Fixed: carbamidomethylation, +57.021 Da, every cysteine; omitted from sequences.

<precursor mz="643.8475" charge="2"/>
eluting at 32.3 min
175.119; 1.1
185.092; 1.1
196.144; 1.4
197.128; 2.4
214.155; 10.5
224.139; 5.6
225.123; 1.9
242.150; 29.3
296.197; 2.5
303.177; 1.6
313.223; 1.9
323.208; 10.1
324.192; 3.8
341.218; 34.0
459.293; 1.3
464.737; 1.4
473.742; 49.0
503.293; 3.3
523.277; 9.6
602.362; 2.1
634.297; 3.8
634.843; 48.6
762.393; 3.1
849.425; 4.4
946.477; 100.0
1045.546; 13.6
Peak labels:
946.477 y8
473.742 y8²⁺
634.843 p-H2O²⁺
341.218 b3
242.150 b2
1045.546 y9
214.155 a2
323.208 b3-H2O
523.277 y9²⁺
224.139 b2-H2O
849.425 y7
324.192 b3-NH3
503.293 y4
762.393 y6
197.128 internal VP
602.362 y5
225.123 b2-NH3
313.223 a3
303.177 y2
464.737 y8-H2O²⁺
185.092 internal PS
175.119 y1
Peptide matches:
1) QLVPSCVTVQR: secure
Modified residues: only the fixed ones | Measured neutral mass: 1285.680 Da | Residues the ladder does not order: Q1-L2, T8-V9

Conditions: Experimental condition: run type: standard. Dissociation method: HCD. Origin: chemical peptide synthesis.